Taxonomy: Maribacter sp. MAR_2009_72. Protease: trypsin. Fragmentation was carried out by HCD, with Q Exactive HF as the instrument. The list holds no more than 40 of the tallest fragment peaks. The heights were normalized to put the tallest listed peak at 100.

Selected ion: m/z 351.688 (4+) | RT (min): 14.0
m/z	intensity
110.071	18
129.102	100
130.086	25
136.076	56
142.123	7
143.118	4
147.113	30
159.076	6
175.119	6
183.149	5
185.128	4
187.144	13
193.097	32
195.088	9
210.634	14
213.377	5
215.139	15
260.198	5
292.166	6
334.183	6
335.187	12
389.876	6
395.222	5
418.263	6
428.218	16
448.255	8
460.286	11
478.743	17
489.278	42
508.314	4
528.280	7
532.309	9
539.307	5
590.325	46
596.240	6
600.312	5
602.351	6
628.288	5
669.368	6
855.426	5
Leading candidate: GYKVTGEHNGTIK
Certainty: firm, 99%
Monoisotopic mass: 1402.7205 Da; Bond coverage: 9 of 12; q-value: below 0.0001; Order not shown by the fragments: G1-Y2, G6-E7, G10-T11
Peak labels:
129.102	y1-H2O
136.076	immonium Y
193.097	a2
147.113	y1
130.086	y1-NH3
110.071	immonium H
478.743	y9²⁺
428.218	y8²⁺
215.139	internal-TI
187.144	internal-TI-CO
335.187	y6²⁺
532.309	y5
448.255	b4
528.280	y10²⁺
292.166	internal-YK
418.263	y4
159.076	internal-TG
669.368	y6
260.198	y2
855.426	y8
395.222	y11³⁺